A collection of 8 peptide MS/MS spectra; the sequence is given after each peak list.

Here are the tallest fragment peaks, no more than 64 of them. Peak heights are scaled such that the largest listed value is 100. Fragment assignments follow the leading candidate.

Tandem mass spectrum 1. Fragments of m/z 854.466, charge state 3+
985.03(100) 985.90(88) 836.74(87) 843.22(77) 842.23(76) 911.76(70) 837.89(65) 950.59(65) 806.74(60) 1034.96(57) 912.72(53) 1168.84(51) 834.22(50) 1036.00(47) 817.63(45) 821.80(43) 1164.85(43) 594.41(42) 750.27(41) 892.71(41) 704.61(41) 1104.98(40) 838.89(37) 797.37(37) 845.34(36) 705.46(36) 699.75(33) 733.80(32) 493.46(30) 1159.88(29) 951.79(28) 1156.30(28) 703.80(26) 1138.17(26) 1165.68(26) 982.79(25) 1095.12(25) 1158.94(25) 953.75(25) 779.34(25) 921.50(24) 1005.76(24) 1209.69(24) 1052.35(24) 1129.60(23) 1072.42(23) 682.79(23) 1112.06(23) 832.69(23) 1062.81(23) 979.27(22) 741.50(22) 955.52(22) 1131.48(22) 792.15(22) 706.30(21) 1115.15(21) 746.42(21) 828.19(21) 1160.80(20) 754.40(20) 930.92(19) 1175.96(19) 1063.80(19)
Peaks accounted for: 493.46 -> y5, 594.41 -> y6, 699.75 -> b13^2, 750.27 -> b14^2, 806.74 -> b15^2, 950.59 -> y9, 951.79 -> y9 iso1, 985.03 -> b18^2, 1034.96 -> b19^2, 1112.06 -> y21^2, 1129.60 -> b21^2, 1164.85 -> y11 or b22^2, 1168.84 -> y22^2, 1209.69 -> b11-H2O
Best candidate: KPIQDFISAVQGLTLENITSTASK
ID confidence: 90%
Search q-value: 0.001
Precursor neutral mass: 2560.376 Da
Order not shown by the fragments: K1-P2, Q4-L13, E16-I18, S20-T21, A22-K24

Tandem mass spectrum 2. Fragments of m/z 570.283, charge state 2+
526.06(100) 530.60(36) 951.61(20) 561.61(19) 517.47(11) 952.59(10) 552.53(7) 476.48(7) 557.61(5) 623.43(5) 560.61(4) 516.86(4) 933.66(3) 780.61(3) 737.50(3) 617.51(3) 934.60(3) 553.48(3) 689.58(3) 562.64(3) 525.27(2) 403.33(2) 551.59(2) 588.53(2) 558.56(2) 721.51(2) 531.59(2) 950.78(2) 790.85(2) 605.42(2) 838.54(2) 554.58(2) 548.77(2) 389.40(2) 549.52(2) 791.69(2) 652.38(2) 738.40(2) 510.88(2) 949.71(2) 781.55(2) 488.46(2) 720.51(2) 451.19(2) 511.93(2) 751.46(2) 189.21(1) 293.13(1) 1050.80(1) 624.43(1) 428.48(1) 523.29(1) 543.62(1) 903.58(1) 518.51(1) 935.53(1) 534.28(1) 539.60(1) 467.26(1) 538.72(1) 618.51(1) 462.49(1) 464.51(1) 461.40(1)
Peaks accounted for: 403.33 -> y4, 517.47 -> y5, 518.51 -> y5 iso1, 552.53 -> b5, 553.48 -> b5 iso1, 561.61 -> prec-H2O^2, 588.53 -> y6, 623.43 -> b6, 624.43 -> b6 iso1, 689.58 -> y7, 737.50 -> b7, 738.40 -> b7 iso1, 933.66 -> b9-H2O, 951.61 -> b9, 952.59 -> b9 iso1
Best candidate: YESATANTLVA
ID confidence: 99%
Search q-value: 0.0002
From protein: Small ribosomal subunit protein uS15 N-terminal domain-containing protein (SELMODRAFT_171673, D8REI3)
Precursor neutral mass: 1138.551 Da
Order not shown by the fragments: Y1-A4, T8-L9, V10-A11

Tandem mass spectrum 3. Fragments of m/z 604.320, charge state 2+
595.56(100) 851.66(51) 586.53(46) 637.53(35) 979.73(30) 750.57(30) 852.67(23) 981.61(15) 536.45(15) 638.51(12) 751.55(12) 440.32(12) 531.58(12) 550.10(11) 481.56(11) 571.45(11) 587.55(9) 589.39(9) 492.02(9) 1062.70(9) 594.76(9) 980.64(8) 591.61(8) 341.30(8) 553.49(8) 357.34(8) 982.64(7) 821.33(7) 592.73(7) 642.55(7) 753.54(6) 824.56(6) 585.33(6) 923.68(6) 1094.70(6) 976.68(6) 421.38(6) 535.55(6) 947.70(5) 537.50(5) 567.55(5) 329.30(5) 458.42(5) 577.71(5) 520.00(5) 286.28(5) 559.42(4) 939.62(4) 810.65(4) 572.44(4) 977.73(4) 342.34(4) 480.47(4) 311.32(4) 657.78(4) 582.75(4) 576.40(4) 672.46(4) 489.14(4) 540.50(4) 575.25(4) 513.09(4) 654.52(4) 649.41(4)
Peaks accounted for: 286.28 -> b3, 329.30 -> a4, 357.34 -> b4, 421.38 -> y3, 440.32 -> b5-H2O, 458.42 -> b5, 481.56 -> y9-H2O^2, 536.45 -> y4, 537.50 -> y4 iso1, 553.49 -> b6-H2O, 571.45 -> b6, 572.44 -> b6 iso1, 595.56 -> prec-H2O^2, 637.53 -> y5, 638.51 -> y5 iso1, 654.52 -> b7-H2O, 672.46 -> b7, 750.57 -> y6, 751.55 -> y6 iso1, 851.66 -> y7, 852.67 -> y7 iso1, 979.73 -> y9, 980.64 -> y9 iso1, 1094.70 -> y10
Best candidate: LDGATLTDFVR
ID confidence: 99%
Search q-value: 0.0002
Precursor neutral mass: 1206.625 Da
Order not shown by the fragments: F9-R11

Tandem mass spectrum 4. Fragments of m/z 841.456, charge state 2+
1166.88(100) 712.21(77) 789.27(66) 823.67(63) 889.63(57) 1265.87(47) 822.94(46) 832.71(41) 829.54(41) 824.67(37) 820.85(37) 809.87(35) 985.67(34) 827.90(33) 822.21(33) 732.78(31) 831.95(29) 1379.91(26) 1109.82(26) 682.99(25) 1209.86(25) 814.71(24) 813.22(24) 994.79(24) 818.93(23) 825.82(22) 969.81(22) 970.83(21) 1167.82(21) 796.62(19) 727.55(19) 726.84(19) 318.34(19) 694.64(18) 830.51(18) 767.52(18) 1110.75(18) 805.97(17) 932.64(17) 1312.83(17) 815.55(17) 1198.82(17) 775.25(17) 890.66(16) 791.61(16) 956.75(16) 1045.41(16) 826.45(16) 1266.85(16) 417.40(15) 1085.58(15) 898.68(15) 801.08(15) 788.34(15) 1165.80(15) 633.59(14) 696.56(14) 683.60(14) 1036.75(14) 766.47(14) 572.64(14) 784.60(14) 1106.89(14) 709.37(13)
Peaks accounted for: 318.34 -> b3, 417.40 -> b4, 572.64 -> y6, 633.59 -> y13^2, 682.99 -> y14^2, 732.78 -> y15^2, 784.60 -> b8-H2O, 832.71 -> prec-H2O^2, 898.68 -> b9-H2O, 956.75 -> b10-NH3, 994.79 -> y10, 1109.82 -> y11, 1166.88 -> y12, 1167.82 -> y12 iso1, 1209.86 -> b12, 1265.87 -> y13, 1379.91 -> b14
Best candidate: AFVVVGDNNGHVGLGVK
ID confidence: 99%
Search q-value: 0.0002
Precursor neutral mass: 1680.897 Da
Order not shown by the fragments: A1-F2, N8-H11, G13-L14, G15-K17

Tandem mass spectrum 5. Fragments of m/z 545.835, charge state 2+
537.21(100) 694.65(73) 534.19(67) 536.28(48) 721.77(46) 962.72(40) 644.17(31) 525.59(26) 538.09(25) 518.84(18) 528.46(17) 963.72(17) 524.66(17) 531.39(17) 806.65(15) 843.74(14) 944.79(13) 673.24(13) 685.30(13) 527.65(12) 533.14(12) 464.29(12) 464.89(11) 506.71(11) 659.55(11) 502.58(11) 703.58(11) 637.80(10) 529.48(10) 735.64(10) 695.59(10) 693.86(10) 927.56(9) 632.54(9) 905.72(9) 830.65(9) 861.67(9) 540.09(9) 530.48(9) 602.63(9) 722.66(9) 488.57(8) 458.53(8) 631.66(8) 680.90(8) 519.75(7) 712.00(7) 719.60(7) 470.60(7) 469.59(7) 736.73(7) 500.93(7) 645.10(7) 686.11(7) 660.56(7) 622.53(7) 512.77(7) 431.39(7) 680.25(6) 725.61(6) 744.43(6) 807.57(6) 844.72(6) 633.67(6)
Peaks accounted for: 469.59 -> b5, 537.21 -> prec-H2O^2, 622.53 -> y5, 735.64 -> y6, 806.65 -> y7, 807.57 -> y7 iso1, 843.74 -> b8, 844.72 -> b8 iso1, 905.72 -> y8, 944.79 -> b9, 962.72 -> y9, 963.72 -> y9 iso1
Best candidate: KGVAINFLTK
ID confidence: 99%
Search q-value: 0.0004
Precursor neutral mass: 1089.655 Da
Order not shown by the fragments: N6-L8

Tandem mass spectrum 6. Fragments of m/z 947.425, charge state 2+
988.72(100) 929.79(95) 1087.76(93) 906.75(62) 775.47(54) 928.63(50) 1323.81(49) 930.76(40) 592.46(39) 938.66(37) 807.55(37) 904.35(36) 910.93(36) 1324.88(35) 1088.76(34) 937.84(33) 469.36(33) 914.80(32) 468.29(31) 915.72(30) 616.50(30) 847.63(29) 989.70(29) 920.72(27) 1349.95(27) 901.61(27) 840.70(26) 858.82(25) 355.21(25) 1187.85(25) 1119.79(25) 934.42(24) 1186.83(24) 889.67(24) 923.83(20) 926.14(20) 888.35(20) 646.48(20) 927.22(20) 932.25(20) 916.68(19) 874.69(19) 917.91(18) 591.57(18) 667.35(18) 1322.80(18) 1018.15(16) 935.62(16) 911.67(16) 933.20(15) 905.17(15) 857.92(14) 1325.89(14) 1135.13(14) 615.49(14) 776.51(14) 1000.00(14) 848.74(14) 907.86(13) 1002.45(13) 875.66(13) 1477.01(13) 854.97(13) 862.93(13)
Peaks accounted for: 646.48 -> y5, 775.47 -> y6, 776.51 -> y6 iso1, 807.55 -> b7, 874.69 -> y7, 875.66 -> y7 iso1, 889.67 -> b8-NH3, 906.75 -> b8, 907.86 -> b8 iso1, 938.66 -> prec-H2O^2, 988.72 -> y8, 989.70 -> y8 iso1, 1087.76 -> y9, 1088.76 -> y9 iso1, 1119.79 -> b10, 1186.83 -> y10, 1349.95 -> y11, 1477.01 -> b13
Best candidate: GDDQEYVVNVEDLNER
ID confidence: 99%
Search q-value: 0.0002
From protein: AAA+ ATPase domain-containing protein (SELMODRAFT_93405, D8RH89)
Precursor neutral mass: 1892.835 Da
Order not shown by the fragments: G1-E5, D12-L13, N14-R16

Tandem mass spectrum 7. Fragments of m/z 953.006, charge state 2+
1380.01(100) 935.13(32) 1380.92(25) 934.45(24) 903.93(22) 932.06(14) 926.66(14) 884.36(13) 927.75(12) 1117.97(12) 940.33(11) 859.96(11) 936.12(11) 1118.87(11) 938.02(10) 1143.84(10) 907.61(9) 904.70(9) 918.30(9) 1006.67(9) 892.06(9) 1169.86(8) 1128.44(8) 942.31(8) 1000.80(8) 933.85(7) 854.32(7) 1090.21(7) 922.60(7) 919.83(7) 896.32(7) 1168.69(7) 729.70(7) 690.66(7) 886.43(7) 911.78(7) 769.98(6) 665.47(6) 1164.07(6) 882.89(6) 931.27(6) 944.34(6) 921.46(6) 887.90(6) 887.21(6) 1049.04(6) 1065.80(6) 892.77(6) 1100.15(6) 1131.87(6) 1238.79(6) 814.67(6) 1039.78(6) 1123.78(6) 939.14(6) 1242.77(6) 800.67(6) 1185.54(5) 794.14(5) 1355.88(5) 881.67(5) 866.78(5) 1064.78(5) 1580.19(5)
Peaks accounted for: 665.47 -> y5, 690.66 -> y11^2, 881.67 -> b8-H2O, 903.93 -> y15^2, 944.34 -> prec-H2O^2, 1006.67 -> y8, 1169.86 -> y9, 1380.01 -> y11, 1380.92 -> y11 iso1, 1580.19 -> y13
Best candidate: VPESLPLYDILNEFQK
ID confidence: 90%
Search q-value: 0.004
Precursor neutral mass: 1903.997 Da
Order not shown by the fragments: P2-E3, S4-L5, P6-L7, D9-L11, N12-K16

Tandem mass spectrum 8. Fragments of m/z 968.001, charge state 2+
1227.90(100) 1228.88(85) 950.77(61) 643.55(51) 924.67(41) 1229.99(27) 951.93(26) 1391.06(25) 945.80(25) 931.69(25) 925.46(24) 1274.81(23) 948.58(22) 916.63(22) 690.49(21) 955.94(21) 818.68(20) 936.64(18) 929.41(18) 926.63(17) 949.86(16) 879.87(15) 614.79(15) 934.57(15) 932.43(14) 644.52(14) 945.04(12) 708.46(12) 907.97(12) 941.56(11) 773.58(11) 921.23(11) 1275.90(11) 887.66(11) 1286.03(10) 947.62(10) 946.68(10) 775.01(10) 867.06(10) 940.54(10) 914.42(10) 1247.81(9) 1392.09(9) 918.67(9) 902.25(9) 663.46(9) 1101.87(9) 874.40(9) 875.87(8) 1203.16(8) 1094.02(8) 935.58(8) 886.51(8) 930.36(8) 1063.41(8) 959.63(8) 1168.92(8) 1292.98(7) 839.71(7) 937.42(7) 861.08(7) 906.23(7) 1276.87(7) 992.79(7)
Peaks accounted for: 614.79 -> y13^2, 643.55 -> y7, 644.52 -> y7 iso1, 690.49 -> b6-H2O, 708.46 -> b6, 818.68 -> y17^2, 886.51 -> b8-H2O, 916.63 -> y10, 1227.90 -> y13, 1228.88 -> y13 iso1, 1274.81 -> b12-H2O, 1275.90 -> b12-H2O iso1, 1292.98 -> b12, 1391.06 -> y14, 1392.09 -> y14 iso1
Best candidate: WLASSYPVDSSVPAGALSK
ID confidence: 90%
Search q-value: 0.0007
Precursor neutral mass: 1933.987 Da
Order not shown by the fragments: W1-L2, A3-S5, P7-D9, S10-V12, P13-K19

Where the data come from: Source organism: Selaginella moellendorffii. The peptides come from proteins digested with trypsin. Mass spectrometer used: Orbitrap Fusion Lumos. Low-resolution MS/MS; allow 0.5 m/z on fragment masses.